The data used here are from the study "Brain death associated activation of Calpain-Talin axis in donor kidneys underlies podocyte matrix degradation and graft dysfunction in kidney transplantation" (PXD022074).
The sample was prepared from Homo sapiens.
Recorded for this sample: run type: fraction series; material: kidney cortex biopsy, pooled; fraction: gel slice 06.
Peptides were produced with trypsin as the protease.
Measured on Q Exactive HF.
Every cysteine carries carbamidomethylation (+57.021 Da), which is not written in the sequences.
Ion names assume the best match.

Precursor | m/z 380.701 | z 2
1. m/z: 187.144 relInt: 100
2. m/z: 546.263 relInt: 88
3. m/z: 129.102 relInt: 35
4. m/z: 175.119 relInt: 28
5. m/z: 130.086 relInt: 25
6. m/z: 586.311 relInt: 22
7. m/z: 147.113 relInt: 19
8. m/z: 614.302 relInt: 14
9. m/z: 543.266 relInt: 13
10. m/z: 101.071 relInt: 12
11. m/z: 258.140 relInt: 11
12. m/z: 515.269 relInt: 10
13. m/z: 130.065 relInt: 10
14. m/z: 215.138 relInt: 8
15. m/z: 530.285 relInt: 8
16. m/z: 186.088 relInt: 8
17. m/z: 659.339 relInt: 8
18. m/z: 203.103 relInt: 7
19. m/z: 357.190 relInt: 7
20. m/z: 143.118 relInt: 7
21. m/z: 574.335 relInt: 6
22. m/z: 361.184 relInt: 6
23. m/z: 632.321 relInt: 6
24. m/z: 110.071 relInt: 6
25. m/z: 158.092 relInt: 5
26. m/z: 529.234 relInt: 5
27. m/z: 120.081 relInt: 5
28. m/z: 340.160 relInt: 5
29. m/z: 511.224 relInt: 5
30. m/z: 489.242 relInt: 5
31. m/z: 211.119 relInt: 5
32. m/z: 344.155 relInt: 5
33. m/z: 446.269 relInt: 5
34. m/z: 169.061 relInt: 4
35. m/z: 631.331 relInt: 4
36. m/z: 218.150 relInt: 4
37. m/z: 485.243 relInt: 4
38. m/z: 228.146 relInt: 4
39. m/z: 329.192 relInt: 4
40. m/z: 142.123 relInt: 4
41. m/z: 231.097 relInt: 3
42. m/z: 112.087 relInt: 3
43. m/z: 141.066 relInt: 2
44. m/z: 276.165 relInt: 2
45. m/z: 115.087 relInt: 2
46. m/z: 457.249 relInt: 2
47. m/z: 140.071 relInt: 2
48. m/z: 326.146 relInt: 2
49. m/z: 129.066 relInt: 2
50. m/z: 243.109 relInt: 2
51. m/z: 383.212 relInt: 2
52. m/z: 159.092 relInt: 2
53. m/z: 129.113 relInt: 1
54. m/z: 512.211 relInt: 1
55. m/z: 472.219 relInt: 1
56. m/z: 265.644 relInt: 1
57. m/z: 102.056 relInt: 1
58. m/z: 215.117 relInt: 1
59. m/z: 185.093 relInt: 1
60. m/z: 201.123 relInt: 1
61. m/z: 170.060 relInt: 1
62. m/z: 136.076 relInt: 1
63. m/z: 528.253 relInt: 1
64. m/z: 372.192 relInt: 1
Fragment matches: 175.119 (y1), 361.184 (y3), 489.242 (y4), 546.263 (y5), 659.339 (y6), 215.138 (b2), 457.249 (b5), 158.092 (y1-NH3), 344.155 (y3-NH3), 472.219 (y4-NH3), 528.253 (y5-H2O), 529.234 (y5-NH3), 187.144 (a2), 372.192 (parent-NH3++), 186.088 (int GQ), 243.109 (int GQG), 101.071 (immonium Q), 102.056 (immonium E), 112.087 (immonium R-NH3), 129.113 (immonium R)
Call: TLGQGER [0.99]
Modifications: none
Calculated mass: 759.3875 Da
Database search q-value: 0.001
Protein match: Pleckstrin homology domain-containing family A member 7 (PLEKHA7, Q6IQ23)
Position in protein: 1094-1100
Species: Homo sapiens